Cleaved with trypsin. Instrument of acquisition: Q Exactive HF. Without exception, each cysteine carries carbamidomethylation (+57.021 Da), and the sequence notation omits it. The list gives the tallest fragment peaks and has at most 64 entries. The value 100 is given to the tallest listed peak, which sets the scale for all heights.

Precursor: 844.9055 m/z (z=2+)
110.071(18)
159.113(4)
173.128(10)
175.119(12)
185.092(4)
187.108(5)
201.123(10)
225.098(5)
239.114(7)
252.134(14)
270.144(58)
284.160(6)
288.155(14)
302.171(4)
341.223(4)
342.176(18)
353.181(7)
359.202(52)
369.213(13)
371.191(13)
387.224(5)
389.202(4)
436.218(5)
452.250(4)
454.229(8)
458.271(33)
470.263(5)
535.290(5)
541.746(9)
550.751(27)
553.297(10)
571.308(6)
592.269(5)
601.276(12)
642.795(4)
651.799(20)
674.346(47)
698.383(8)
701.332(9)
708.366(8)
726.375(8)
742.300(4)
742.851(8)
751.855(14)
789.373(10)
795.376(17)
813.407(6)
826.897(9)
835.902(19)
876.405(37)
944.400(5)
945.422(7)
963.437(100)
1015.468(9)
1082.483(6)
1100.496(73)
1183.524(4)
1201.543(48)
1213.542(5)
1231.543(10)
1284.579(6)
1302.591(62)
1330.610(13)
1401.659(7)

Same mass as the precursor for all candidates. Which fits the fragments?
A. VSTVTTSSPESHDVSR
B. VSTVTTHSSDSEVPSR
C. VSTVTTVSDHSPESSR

Candidate B. The b and y ions that match come to 14 for A, 25 for B and 14 for C.

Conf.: almost certain
Peak labels:
175.119  y(1)
359.202  y(3)
458.271  y(4)
674.346  y(6)
789.373  y(7)
876.405  y(8)
963.437  y(9)
1100.496  y(10)
550.751  y(10)++
1201.543  y(11)
601.276  y(11)++
1302.591  y(12)
651.799  y(12)++
1401.659  y(13)
701.332  y(13)++
751.855  y(14)++
795.376  y(15)++
187.108  b(2)
288.155  b(3)
387.224  b(4)
726.375  b(7)
813.407  b(8)
1015.468  b(10)
1231.543  b(12)
1330.610  b(13)
342.176  y(3)-NH3
945.422  y(9)-H2O
1082.483  y(10)-H2O
541.746  y(10)-H2O++
1183.524  y(11)-H2O
592.269  y(11)-H2O++
1284.579  y(12)-H2O
642.795  y(12)-H2O++
742.851  y(14)-H2O++
270.144  b(3)-H2O
369.213  b(4)-H2O
470.263  b(5)-H2O
571.308  b(6)-H2O
708.366  b(7)-H2O
1213.542  b(12)-H2O
159.113  a(2)
698.383  a(7)
835.902  parent-H2O++
173.128  internal TV-CO
185.092  internal PS
201.123  internal TV
225.098  internal HS
239.114  internal TH
284.160  internal VPS
302.171  internal TVT
389.202  internal STVT
110.071  H immonium